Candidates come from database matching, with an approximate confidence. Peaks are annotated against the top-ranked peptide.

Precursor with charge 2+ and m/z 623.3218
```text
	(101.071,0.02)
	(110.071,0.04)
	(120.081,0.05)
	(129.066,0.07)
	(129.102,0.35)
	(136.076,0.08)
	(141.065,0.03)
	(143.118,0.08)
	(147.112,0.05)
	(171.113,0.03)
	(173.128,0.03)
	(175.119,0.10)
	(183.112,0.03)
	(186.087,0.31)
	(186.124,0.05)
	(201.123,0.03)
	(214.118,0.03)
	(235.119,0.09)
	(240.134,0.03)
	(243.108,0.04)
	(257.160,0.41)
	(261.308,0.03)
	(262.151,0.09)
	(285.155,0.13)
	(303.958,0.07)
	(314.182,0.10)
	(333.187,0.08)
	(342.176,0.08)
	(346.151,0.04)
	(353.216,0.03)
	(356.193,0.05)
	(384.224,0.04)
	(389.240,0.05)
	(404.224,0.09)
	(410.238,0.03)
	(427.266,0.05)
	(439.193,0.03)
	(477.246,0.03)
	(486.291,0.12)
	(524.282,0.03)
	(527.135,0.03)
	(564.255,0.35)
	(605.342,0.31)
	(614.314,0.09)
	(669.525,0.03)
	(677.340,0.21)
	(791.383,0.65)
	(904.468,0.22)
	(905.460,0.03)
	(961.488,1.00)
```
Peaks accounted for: a2 (101.071) | b2 (129.066) | int(GL-CO) (143.118) | int(GL) (171.113) | y1 (175.119) | b3 (186.087) | int(GGV) (214.118) | a4 (257.160) | y2 (262.151) | b4 (285.155) | a5 (314.182) | y3 (333.187) | b5 (342.176) | int(VGLN) (384.224) | y4 (404.224) | y5 (564.255) | parent-H2O++ (614.314) | y6 (677.340) | y7 (791.383) | y8 (904.468) | y9 (961.488)
Proposed peptide: AGGVGLNLC[+57.0215]AASR
Probability: 0.99
Monoisotopic mass: 1244.6296 Da
Explained intensity: 70%
Bond coverage: 11 of 12
Protein match: Helicase-like transcription factor (Hltf, Q6PCN7)
Position in protein: 908-920
Species: Mus musculus
Observed mass: 1244.629 Da
Residues whose order the peaks leave open: A1-G2

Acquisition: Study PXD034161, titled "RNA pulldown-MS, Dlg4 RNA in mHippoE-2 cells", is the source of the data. The sample material stems from Mus musculus. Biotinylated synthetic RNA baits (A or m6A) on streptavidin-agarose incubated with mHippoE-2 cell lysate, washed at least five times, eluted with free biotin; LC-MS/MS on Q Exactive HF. The sample: strain: mHippoE-2; material: hippocampal cell line lysate; extract: RNA pulldown, streptavidin-agarose, biotin elution. Digest: trypsin. Acquisition instrument: Q Exactive HF.